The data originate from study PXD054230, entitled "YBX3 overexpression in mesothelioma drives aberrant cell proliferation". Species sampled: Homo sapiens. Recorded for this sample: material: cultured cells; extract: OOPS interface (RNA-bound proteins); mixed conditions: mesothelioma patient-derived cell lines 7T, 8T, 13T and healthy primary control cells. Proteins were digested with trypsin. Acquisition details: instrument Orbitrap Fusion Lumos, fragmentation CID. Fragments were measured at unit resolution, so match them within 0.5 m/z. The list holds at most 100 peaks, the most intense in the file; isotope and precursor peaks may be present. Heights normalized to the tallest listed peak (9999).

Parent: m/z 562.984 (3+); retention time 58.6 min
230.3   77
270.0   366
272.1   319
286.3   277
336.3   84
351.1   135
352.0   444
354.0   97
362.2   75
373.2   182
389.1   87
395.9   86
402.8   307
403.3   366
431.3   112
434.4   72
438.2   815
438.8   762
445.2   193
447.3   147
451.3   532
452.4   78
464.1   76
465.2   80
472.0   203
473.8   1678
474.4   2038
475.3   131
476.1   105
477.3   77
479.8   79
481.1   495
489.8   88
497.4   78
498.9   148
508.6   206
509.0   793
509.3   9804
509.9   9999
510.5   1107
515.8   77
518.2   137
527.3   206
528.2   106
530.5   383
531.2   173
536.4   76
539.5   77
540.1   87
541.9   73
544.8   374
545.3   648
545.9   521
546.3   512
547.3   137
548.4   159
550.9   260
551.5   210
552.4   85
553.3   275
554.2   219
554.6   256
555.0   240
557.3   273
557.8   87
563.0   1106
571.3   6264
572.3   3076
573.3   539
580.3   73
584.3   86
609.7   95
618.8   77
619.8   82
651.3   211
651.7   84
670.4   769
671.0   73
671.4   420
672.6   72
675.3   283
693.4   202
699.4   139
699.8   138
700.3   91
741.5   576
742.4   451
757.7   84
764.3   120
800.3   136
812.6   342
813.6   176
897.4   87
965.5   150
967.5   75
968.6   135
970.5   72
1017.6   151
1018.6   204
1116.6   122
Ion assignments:
509.3 b7(2+)
571.3 y5
572.3 y5 13C
474.4 y4
473.8 b6(2+)
438.2 b5(2+)
670.4 y6
741.5 y7
812.6 y8
272.1 y2
675.3 b3
286.3 y5(2+)
553.3 y5-H2O
813.6 y8 13C
475.3 y4 13C
Proposed sequence: (+304.21)-ELQEAAAVPTTPR (secure, 99%)
Calculated monoisotopic mass: 1685.9273 Da | Intensity explained: 49% | Bonds covered: 7 of 12 | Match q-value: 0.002 | From protein: Msx2-interacting protein (SPEN, Q96T58) | Residues: 1937-1949 | Precursor neutral mass: 1685.930 Da